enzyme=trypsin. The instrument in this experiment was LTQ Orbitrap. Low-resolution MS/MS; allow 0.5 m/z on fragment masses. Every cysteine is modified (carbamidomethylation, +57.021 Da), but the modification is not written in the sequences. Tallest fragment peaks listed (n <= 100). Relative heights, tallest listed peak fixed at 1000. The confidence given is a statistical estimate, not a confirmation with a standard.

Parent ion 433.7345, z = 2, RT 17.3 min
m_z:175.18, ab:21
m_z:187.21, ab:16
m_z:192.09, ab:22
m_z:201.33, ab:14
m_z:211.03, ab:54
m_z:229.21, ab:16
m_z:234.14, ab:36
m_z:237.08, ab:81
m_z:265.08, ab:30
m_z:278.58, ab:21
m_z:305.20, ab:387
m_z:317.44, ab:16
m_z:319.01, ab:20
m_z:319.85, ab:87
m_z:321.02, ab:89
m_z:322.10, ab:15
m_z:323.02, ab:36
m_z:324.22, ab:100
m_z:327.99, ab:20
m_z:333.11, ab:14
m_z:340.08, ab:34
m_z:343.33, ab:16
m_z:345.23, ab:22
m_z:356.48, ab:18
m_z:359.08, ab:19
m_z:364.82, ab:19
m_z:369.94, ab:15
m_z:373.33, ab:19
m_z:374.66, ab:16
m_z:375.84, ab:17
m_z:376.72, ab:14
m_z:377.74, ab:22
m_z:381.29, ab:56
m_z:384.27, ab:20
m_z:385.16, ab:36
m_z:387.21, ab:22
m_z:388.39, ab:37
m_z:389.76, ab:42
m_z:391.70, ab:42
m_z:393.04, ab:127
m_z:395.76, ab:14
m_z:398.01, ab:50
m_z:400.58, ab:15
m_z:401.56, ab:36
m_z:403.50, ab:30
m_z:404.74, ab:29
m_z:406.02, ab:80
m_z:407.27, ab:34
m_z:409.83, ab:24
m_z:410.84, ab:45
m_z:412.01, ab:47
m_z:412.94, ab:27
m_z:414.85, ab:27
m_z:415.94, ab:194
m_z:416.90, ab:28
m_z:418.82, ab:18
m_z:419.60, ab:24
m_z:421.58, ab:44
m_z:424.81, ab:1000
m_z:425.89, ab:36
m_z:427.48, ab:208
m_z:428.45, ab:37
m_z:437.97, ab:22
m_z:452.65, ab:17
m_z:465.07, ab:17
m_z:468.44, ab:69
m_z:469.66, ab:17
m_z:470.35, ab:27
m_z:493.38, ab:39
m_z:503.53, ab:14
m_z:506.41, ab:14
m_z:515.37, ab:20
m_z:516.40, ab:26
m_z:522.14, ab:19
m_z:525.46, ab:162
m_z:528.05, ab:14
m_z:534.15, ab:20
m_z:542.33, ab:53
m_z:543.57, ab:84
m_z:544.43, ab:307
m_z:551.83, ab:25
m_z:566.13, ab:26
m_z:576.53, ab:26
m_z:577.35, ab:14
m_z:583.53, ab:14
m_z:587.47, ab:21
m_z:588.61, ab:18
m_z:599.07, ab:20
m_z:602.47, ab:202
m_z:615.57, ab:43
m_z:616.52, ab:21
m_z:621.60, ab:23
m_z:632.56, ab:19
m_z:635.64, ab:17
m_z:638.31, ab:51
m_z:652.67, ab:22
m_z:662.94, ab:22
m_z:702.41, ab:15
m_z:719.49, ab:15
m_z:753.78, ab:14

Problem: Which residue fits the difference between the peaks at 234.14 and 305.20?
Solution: A residue mass of 71.04, that of alanine (A), matches the observed gap of 71.06.

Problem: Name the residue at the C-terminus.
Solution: K, that is, lysine.

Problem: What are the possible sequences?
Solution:
1. EVLGYASK: high, 98%

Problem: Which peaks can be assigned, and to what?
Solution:
| m/z | ion |
|---|---|
| 234.14 | y2 |
| 305.20 | y3 |
| 525.46 | y5 |
| 319.85 | y6++ |
| 324.22 | b3-H2O |
| 381.29 | b4-H2O |
| 544.43 | b5-H2O |
| 424.81 | prec-H2O++ |

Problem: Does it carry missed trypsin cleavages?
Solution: No, none.